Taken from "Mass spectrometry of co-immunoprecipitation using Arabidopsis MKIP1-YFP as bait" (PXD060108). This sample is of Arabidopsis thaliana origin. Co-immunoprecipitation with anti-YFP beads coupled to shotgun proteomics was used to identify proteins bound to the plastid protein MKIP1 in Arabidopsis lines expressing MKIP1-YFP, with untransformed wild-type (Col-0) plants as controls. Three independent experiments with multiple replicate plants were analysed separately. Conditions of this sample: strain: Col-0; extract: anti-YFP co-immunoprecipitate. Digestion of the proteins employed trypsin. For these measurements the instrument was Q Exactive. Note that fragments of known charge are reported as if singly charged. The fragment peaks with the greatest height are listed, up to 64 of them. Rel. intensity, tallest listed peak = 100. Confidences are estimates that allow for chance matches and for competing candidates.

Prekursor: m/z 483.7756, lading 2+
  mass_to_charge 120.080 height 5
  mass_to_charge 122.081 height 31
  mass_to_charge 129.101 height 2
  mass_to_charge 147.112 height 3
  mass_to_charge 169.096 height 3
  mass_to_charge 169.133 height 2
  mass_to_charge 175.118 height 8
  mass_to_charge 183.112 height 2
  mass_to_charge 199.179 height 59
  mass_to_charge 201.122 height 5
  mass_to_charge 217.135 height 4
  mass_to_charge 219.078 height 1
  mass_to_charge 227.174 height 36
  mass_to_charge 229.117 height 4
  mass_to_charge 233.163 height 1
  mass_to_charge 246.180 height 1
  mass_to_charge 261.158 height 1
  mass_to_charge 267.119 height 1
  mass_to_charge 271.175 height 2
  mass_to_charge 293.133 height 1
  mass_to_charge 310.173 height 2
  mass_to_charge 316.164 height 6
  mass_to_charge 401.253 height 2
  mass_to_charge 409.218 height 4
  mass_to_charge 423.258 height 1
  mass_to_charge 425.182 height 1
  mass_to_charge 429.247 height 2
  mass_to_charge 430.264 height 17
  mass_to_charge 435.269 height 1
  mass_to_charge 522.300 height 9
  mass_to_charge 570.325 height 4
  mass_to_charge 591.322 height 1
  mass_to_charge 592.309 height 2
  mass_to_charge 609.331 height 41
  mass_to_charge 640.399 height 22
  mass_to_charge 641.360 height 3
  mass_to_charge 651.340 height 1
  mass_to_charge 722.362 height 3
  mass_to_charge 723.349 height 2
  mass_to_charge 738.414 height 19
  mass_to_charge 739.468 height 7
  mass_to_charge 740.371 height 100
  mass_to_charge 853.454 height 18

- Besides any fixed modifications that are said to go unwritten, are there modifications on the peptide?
  No, none.

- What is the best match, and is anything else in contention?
  LLMSSFIR
Estimated probability: 99%

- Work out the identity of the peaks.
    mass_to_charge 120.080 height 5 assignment F immonium
  mass_to_charge 122.081 height 31 assignment ?
  mass_to_charge 129.101 height 2 assignment ?
  mass_to_charge 147.112 height 3 assignment ?
  mass_to_charge 169.096 height 3 assignment ?
  mass_to_charge 169.133 height 2 assignment ?
  mass_to_charge 175.118 height 8 assignment y1
  mass_to_charge 183.112 height 2 assignment ?
  mass_to_charge 199.179 height 59 assignment a2
  mass_to_charge 201.122 height 5 assignment ?
  mass_to_charge 217.135 height 4 assignment ?
  mass_to_charge 219.078 height 1 assignment internal MS
  mass_to_charge 227.174 height 36 assignment b2
  mass_to_charge 229.117 height 4 assignment ?
  mass_to_charge 233.163 height 1 assignment internal FI-CO
  mass_to_charge 246.180 height 1 assignment ?
  mass_to_charge 261.158 height 1 assignment internal FI
  mass_to_charge 267.119 height 1 assignment ?
  mass_to_charge 271.175 height 2 assignment y2-NH3
  mass_to_charge 293.133 height 1 assignment ?
  mass_to_charge 310.173 height 2 assignment ?
  mass_to_charge 316.164 height 6 assignment ?
  mass_to_charge 401.253 height 2 assignment ?
  mass_to_charge 409.218 height 4 assignment ?
  mass_to_charge 423.258 height 1 assignment ?
  mass_to_charge 425.182 height 1 assignment ?
  mass_to_charge 429.247 height 2 assignment ?
  mass_to_charge 430.264 height 17 assignment ?
  mass_to_charge 435.269 height 1 assignment y3
  mass_to_charge 522.300 height 9 assignment y4
  mass_to_charge 570.325 height 4 assignment ?
  mass_to_charge 591.322 height 1 assignment y5-H2O
  mass_to_charge 592.309 height 2 assignment y5-NH3
  mass_to_charge 609.331 height 41 assignment y5
  mass_to_charge 640.399 height 22 assignment ?
  mass_to_charge 641.360 height 3 assignment ?
  mass_to_charge 651.340 height 1 assignment ?
  mass_to_charge 722.362 height 3 assignment y6-H2O
  mass_to_charge 723.349 height 2 assignment y6-NH3
  mass_to_charge 738.414 height 19 assignment ?
  mass_to_charge 739.468 height 7 assignment ?
  mass_to_charge 740.371 height 100 assignment y6
  mass_to_charge 853.454 height 18 assignment y7

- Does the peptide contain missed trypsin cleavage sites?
  There are none.

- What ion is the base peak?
  m/z 740.371 = y6; the last 6 residues (MSSFIR), charge 1+.